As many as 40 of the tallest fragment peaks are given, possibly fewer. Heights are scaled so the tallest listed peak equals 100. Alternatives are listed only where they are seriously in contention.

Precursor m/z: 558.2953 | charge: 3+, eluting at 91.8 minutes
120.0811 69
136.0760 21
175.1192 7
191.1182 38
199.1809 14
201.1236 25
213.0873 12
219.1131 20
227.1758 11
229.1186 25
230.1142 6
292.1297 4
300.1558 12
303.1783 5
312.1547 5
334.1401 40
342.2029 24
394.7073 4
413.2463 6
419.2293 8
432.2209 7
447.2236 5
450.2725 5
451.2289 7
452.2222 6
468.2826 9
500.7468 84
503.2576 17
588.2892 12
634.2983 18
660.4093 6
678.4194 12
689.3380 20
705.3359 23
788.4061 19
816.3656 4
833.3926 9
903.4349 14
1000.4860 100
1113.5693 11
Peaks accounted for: 175.1192 = y1; 451.2289 = y3; 588.2892 = y4; 689.3380 = y5; 788.4061 = y6; 394.7073 = y6++; 903.4349 = y7; 452.2222 = y7++; 1000.4860 = y8; 500.7468 = y8++; 1113.5693 = y9; 219.1131 = b2; 334.1401 = b3; 447.2236 = b4; 191.1182 = a2; 419.2293 = a4; 199.1809 = internal-IL-CO; 201.1236 = internal-VT; 213.0873 = internal-PD; 227.1758 = internal-IL; 229.1186 = internal-DI; 300.1558 = internal-ADI; 312.1547 = internal-PDV; 342.2029 = internal-DIL; 120.0811 = imm(F)
Rank 1: FADILLPDVTHFER [very high]
Formula: C78H117N19O22
Theoretical neutral mass: 1671.8621 Da
Error: +1.2 ppm
Bonds covered: 11 of 13
Order not fixed by the main ion series: F1-A2, F12-E13

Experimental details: Source organism: Moorella thermoacetica ATCC 39073. The sample: strain: ATCC 39073. Protease: trypsin. Instrument: Orbitrap Fusion Lumos (fragmentation by HCD).